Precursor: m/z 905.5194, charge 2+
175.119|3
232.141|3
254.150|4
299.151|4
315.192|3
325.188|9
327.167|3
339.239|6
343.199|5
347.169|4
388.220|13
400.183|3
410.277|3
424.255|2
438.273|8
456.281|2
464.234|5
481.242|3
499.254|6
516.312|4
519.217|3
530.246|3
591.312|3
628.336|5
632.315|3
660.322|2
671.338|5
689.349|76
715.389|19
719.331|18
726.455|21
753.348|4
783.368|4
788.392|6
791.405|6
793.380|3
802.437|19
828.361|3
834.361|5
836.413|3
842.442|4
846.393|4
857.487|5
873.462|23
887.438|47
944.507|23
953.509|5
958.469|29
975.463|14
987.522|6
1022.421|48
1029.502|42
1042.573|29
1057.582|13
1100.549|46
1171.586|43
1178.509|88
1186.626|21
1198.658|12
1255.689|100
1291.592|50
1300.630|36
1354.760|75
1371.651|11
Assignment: LGATIVGGVANMPIKPGSK, very high, 99%
Elemental formula: C80H140N22O23S
Calculated monoisotopic mass: 1809.0182 Da
Error: +3.3 ppm
Matched intensity: 28%
Observed mass: 1809.024 Da
Explained peaks: 388.220 = y4 | 516.312 = y5 | 726.455 = y7 | 857.487 = y8 | 1042.573 = y10 | 1198.658 = y12 | 1255.689 = y13 | 628.336 = y13²⁺ | 1354.760 = y14 | 343.199 = b4 | 456.281 = b5 | 953.509 = y9-H2O | 591.312 = y12-NH3²⁺ | 325.188 = b4-H2O | 438.273 = b5-H2O | 339.239 = int PIK
Apparently also in the isolation window: TASGTVIGVGMDSLGDDGR (2+), giving 175.119 = y1 | 232.141 = y2 | 347.169 = y3 | 519.217 = y5 | 719.331 = y7 | 834.361 = y8 | 1022.421 = y10 | 1178.509 = y12 | 1291.592 = y13

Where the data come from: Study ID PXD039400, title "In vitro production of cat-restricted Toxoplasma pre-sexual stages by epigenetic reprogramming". Species in the dataset: Homo sapiens and Toxoplasma gondii RH. Sample conditions: strain: RH AP2XII-1 mAID / AP2XI-2 mAID; material: infected human foreskin fibroblast cells; genotype: AP2XII-1 and AP2XI-2 conditional double knockdown (auxin-inducible degron); treatment: indole-3-acetic acid (AP2 depletion); time: 48 h; medium: DMEM with 10% fetal bovine serum. For digestion, trypsin was used. Instrument: Q Exactive HF.